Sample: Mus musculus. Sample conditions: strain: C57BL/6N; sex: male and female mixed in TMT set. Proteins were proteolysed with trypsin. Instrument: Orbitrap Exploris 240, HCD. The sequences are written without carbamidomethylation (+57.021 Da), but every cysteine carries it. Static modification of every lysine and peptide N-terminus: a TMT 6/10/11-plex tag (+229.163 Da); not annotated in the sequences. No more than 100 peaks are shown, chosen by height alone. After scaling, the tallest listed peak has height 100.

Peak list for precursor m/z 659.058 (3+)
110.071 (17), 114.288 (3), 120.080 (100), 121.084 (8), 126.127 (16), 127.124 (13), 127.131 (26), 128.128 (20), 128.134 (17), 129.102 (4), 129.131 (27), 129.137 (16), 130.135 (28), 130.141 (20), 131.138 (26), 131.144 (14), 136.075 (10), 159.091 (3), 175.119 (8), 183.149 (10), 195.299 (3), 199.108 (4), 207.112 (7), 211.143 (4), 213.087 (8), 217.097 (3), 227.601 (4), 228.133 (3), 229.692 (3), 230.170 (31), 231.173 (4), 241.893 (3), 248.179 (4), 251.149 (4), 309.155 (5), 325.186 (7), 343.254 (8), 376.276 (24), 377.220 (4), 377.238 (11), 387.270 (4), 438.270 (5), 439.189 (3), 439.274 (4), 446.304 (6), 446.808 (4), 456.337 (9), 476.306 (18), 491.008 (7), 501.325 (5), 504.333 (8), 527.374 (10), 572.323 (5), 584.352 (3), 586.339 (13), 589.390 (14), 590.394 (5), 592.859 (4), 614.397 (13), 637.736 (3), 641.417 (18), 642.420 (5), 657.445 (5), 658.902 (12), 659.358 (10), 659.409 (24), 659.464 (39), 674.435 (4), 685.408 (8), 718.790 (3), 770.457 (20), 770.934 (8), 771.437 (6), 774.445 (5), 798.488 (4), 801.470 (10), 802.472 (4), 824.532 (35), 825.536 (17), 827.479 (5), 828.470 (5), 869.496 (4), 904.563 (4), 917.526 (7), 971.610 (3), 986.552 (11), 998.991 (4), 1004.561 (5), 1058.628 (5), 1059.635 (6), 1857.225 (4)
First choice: LLANEFSFPINIVLR - secure
Chemical formula: C91[13C]4H152N21[15N]O23; Calculated mass: 1974.1505 Da; Bond coverage: 11 of 14; Source protein: N-fatty-acyl-amino acid synthase/hydrolase PM20D1 (Pm20d1, Q8C165); Organism: Mus musculus; Neutral mass: 1974.152 Da; Order not shown by the fragments: P9-I10, N11-I12, V13-L14
Identified fragments: 120.080 F immonium; 121.084 F immonium isotope; 126.127 reporter ion; 127.124 reporter ion; 127.131 reporter ion; 128.128 reporter ion; 128.134 reporter ion; 129.131 reporter ion; 129.137 reporter ion; 130.135 reporter ion; 130.141 reporter ion; 131.138 reporter ion; 131.144 reporter ion; 175.119 y1; 183.149 internal PI-CO; 211.143 internal PI; 228.133 internal IN; 230.170 tag ion; 231.173 tag ion isotope; 325.186 internal PIN; 343.254 b1; 387.270 y3; 438.270 internal PINI; 456.337 b2; 527.374 b3; 614.397 y5; 641.417 b4; 642.420 b4 isotope; 770.457 b5; 824.532 y7; 825.536 y7 isotope; 917.526 b6; 971.610 y8; 986.552 b7-H2O; 1004.561 b7; 1058.628 y9; 1059.635 y9 isotope